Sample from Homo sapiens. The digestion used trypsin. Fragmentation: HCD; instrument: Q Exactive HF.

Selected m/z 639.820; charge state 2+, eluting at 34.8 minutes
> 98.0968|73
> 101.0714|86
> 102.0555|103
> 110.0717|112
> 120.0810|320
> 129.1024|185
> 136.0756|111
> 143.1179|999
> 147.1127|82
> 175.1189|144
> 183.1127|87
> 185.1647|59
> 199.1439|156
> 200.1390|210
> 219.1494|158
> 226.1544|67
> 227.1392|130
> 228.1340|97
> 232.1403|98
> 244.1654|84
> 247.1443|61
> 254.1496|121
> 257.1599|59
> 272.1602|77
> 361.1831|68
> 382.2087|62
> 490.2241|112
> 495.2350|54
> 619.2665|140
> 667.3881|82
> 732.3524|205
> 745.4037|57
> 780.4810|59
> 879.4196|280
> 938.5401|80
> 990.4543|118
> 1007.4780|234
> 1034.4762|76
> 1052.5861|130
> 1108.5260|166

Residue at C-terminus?
R = arginine.

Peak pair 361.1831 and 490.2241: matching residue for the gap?
The separation is 129.0410, consistent with glutamate (E) at residue mass 129.0426.

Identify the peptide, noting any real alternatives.
(+57.02)-LTQFLEEEGR [85%]

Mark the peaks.
Q immonium = 101.0714, E immonium = 102.0555, F immonium = 120.0810, a1 = 143.1179, y1 = 175.1189, y2 = 232.1403, a2 = 244.1654, b2-H2O = 254.1496, b2 = 272.1602, y3 = 361.1831, b3-H2O = 382.2087, y4 = 490.2241, y8-H2O²⁺ = 495.2350, y5 = 619.2665, y6 = 732.3524, y7 = 879.4196, y8-NH3 = 990.4543, y8 = 1007.4780, y9 = 1108.5260

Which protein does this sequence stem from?
Coiled-coil domain-containing protein 8 (CCDC8, Q9H0W5), residues 41 to 50.

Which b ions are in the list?
b2.